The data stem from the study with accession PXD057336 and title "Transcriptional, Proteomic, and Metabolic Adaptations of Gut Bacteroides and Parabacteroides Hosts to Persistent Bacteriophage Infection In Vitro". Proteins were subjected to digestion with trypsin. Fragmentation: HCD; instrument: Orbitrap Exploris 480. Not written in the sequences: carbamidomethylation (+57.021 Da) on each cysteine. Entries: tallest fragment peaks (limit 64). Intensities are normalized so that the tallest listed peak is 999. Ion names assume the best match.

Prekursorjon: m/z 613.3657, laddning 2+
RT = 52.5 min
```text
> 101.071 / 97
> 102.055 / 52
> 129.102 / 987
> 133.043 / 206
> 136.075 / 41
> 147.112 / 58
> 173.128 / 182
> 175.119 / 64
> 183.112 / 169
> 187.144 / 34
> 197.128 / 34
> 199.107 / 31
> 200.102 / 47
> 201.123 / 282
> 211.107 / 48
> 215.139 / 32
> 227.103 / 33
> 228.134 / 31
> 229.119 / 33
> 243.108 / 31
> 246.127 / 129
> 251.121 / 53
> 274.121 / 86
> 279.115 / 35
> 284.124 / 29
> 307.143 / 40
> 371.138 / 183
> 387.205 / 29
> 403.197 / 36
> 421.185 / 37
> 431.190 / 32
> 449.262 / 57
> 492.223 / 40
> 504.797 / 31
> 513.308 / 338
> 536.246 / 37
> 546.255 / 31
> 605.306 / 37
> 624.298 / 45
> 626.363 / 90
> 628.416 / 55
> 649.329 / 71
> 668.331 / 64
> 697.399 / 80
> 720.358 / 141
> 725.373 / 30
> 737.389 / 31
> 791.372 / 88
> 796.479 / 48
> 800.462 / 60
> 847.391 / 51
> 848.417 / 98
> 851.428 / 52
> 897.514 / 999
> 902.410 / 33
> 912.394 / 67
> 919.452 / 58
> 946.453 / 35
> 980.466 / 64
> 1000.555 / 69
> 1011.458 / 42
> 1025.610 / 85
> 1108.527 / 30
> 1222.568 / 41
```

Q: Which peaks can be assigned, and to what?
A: {"175.119": "y1", "628.416": "y5", "800.462": "y7", "897.514": "y8", "449.262": "y8 2+", "1025.610": "y9", "513.308": "y9 2+", "201.123": "b2", "504.797": "y9-NH3 2+", "183.112": "b2-H2O", "173.128": "a2", "101.071": "Imm-Q"}

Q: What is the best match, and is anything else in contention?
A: TVKPGDIIQVR (confidence 0.99)
Likely interfering peptide: EVCLLNQENIM[Oxidation]DSKK/3 at m/z 612.96, with y1 147.112, b2 229.119, y5 624.298, y6 737.389, y7 851.428, y8 980.466, y9 1108.527, y10 1222.568